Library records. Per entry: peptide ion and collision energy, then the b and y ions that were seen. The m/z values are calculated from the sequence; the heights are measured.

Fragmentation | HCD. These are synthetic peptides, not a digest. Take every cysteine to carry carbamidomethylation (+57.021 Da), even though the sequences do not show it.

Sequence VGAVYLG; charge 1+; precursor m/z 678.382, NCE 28
-----
157.097: 20 "b2"
189.123: 60 "y2"
228.134: 460 "b3"
327.203: 699 "b4"
352.187: 500 "y3"
451.255: 90 "y4"
490.266: 999 "b5"
522.292: 20 "y5"
603.350: 889 "b6"
-----

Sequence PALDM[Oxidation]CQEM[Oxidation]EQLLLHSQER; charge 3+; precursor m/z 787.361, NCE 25
-----
169.097: 666 "b2"
328.659: 333 "y5++"
397.208: 666 "b4"
519.252: 666 "y4"
656.311: 999 "y5"
769.395: 999 "y6"
882.479: 666 "y7"
982.437: 666 "y15++"
1039.951: 666 "y16++"
1096.493: 666 "y17++"
-----

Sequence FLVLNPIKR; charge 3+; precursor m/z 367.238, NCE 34
-----
175.119: 380 "y1"
257.179: 250 "y4++"
261.160: 210 "b2"
303.214: 120 "y2"
314.200: 160 "y5++"
370.742: 30 "y6++"
416.298: 70 "y3"
473.312: 290 "b4"
513.351: 999 "y4"
627.394: 719 "y5"
740.478: 440 "y6"
839.546: 30 "y7"
-----

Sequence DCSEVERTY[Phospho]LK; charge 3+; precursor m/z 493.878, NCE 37
-----
147.113: 559 "y1"
260.197: 250 "y2"
276.065: 210 "b2"
380.691: 110 "y5++"
445.213: 250 "y6++"
494.747: 669 "y7++"
503.227: 120 "y3"
559.268: 300 "y8++"
602.784: 999 "y9++"
604.274: 150 "y4"
682.799: 40 "y10++"
760.375: 110 "y5"
889.418: 170 "y6"
988.486: 250 "y7"
-----

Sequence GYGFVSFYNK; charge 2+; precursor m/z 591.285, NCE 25
-----
147.113: 40 "y1"
221.092: 400 "b2"
261.156: 110 "y2"
278.114: 370 "b3"
379.198: 10 "y6++"
424.219: 110 "y3"
425.182: 140 "b4"
452.732: 20 "y7++"
481.243: 20 "y8++"
524.250: 80 "b5"
562.774: 30 "y9++"
571.287: 120 "y4"
611.282: 20 "b6"
658.320: 729 "y5"
757.388: 749 "y6"
904.456: 190 "y7"
961.478: 999 "y8"
-----

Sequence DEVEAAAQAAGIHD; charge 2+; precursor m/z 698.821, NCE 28
-----
134.045: 20 "y1"
245.077: 999 "b2"
271.104: 320 "y2"
344.145: 430 "b3"
384.188: 40 "y3"
441.209: 320 "y4"
462.730: 20 "y10++"
473.188: 240 "b4"
512.246: 250 "y5"
527.252: 30 "y11++"
544.225: 190 "b5"
576.786: 80 "y12++"
583.283: 310 "y6"
615.262: 190 "b6"
641.307: 20 "y13++"
686.299: 110 "b7"
711.342: 210 "y7"
782.379: 559 "y8"
814.358: 30 "b8"
853.416: 549 "y9"
885.395: 80 "b9"
924.453: 500 "y10"
956.432: 30 "b10"
1053.496: 410 "y11"
1152.564: 80 "y12"
-----

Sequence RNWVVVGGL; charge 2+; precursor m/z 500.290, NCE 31
-----
132.102: 719 "y1"
189.123: 539 "y2"
246.145: 300 "y3"
278.653: 40 "b4++"
328.187: 40 "b5++"
345.213: 130 "y4"
457.231: 100 "b3"
556.299: 390 "b4"
655.367: 999 "b5"
754.436: 669 "b6"
811.457: 360 "b7"
868.479: 460 "b8"
-----

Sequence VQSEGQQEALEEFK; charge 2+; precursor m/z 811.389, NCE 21
-----
147.113: 80 "y1"
228.134: 999 "b2"
294.181: 190 "y2"
315.166: 170 "b3"
423.224: 170 "y3"
444.209: 130 "b4"
501.230: 30 "b5"
552.266: 230 "y4"
589.788: 20 "y10++"
629.289: 70 "b6"
665.350: 130 "y5"
697.825: 370 "y12++"
736.388: 150 "y6"
757.348: 70 "b7"
761.855: 230 "y13++"
865.430: 140 "y7"
886.390: 60 "b8"
957.427: 60 "b9"
993.489: 150 "y8"
1070.511: 70 "b10"
1121.547: 50 "y9"
1178.569: 280 "y10"
1199.554: 50 "b11"
1307.611: 130 "y11"
1328.596: 50 "b12"
1394.643: 819 "y12"
1475.665: 30 "b13"
-----

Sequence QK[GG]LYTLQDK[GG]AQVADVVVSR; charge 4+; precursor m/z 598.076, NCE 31
-----
175.119: 160 "y1"
230.648: 60 "y4++"
262.151: 180 "y2"
280.182: 40 "y5++"
361.219: 709 "y3"
371.204: 80 "b2"
374.703: 20 "b5++"
431.245: 60 "b6++"
460.288: 999 "y4"
473.253: 30 "b10+++"
484.288: 90 "b3"
495.274: 30 "b7++"
510.274: 20 "y13+++"
515.939: 30 "b11+++"
552.788: 20 "b8++"
559.356: 350 "y5"
643.365: 40 "y11++"
647.351: 70 "b4"
674.383: 939 "y6"
700.878: 120 "y12++"
709.375: 90 "b10++"
745.420: 450 "y7"
748.399: 170 "b5"
764.908: 160 "y13++"
773.405: 160 "b11++"
821.450: 30 "y14++"
822.939: 80 "b12++"
844.489: 200 "y8"
861.483: 120 "b6"
915.971: 80 "b14++"
972.547: 90 "y9"
989.541: 30 "b7"
1043.584: 50 "y10"
-----

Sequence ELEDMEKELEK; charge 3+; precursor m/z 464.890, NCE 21
-----
147.113: 30 "y1"
243.134: 20 "b2"
276.155: 20 "y2"
323.692: 60 "y5++"
372.177: 10 "b3"
388.213: 80 "y6++"
389.239: 40 "y3"
453.734: 230 "y7++"
511.247: 919 "y8++"
518.282: 50 "y4"
575.768: 999 "y9++"
632.310: 40 "y10++"
646.377: 20 "y5"
775.420: 20 "y6"
-----

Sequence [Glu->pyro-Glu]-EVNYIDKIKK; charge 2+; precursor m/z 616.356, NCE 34
-----
147.113: 490 "y1"
211.108: 160 "b2"
275.208: 370 "y2"
325.151: 999 "b3"
372.753: 10 "y6++"
388.292: 150 "y3"
454.284: 110 "y7++"
488.214: 509 "b4"
511.306: 140 "y8++"
516.387: 200 "y4"
560.840: 10 "y9++"
601.298: 150 "b5"
631.414: 400 "y5"
716.325: 30 "b6"
744.498: 410 "y6"
907.561: 120 "y7"
957.504: 210 "b8"
1021.604: 30 "y8"
1085.599: 60 "b9"
-----

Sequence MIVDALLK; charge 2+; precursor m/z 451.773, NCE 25
-----
147.113: 20 "y1"
245.132: 230 "b2"
260.197: 40 "y2"
373.281: 10 "y3"
386.252: 20 "y7++"
444.318: 60 "y4"
559.345: 120 "y5"
658.413: 999 "y6"
771.497: 260 "y7"
-----

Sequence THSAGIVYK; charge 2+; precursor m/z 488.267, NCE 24
-----
147.113: 130 "y1"
239.114: 769 "b2"
310.176: 190 "y2"
326.146: 70 "b3"
397.183: 10 "b4"
409.245: 40 "y3"
437.743: 400 "y8++"
454.204: 20 "b5"
567.289: 80 "b6"
579.350: 40 "y5"
650.387: 120 "y6"
666.357: 150 "b7"
737.419: 999 "y7"
829.420: 50 "b8"
-----